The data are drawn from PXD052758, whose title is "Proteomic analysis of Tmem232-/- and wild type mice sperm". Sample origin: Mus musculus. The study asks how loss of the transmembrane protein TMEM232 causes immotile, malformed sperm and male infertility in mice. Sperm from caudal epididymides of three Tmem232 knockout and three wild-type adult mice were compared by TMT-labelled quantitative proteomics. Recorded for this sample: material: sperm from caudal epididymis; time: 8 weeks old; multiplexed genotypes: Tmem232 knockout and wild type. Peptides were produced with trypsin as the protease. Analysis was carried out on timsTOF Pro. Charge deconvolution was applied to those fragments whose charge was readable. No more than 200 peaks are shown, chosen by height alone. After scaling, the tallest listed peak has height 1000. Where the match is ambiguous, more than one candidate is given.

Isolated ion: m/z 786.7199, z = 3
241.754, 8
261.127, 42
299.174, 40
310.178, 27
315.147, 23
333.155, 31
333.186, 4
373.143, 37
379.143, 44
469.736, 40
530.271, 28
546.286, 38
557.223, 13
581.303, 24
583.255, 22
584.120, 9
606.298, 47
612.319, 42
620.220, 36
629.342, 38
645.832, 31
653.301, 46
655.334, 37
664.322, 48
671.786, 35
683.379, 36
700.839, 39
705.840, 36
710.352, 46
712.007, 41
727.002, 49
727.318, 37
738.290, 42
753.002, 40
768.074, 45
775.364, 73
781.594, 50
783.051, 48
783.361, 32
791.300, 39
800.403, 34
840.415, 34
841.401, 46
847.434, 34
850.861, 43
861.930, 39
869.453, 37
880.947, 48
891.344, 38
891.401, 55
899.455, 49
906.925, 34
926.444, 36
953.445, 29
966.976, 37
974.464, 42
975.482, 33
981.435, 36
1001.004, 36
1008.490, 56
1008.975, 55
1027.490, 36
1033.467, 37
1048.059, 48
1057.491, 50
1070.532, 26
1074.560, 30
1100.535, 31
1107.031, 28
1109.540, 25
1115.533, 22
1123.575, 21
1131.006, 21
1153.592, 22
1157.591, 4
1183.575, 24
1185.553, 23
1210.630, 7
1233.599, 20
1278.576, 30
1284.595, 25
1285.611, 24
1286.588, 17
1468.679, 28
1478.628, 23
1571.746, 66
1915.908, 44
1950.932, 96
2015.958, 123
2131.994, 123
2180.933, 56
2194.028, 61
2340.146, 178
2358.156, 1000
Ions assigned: y7+ at 841.401; y10+ +NDL at 1183.575; y11+ +T at 1284.595; y17+ at 2015.958; y17++ at 1008.490; y19++ +VD at 1115.533; b5+ at 581.303; b9+ at 1074.560; b17++ at 975.482; y18-NH3++ at 1057.491; y19-NH3++ at 1107.031; b10-H2O+ at 1157.591; b17-NH3++ at 966.976; b19-H2O+ at 2194.028; precursor+ at 2358.156
Best hit: KVDTHGWLHTNDLGFLDFDK
Conf.: 90%
Next best: none
Calculated monoisotopic mass: 2357.1440 Da | Cleavages seen: 7 of 19 | Species: Mus musculus | Precursor neutral mass: 2357.138 Da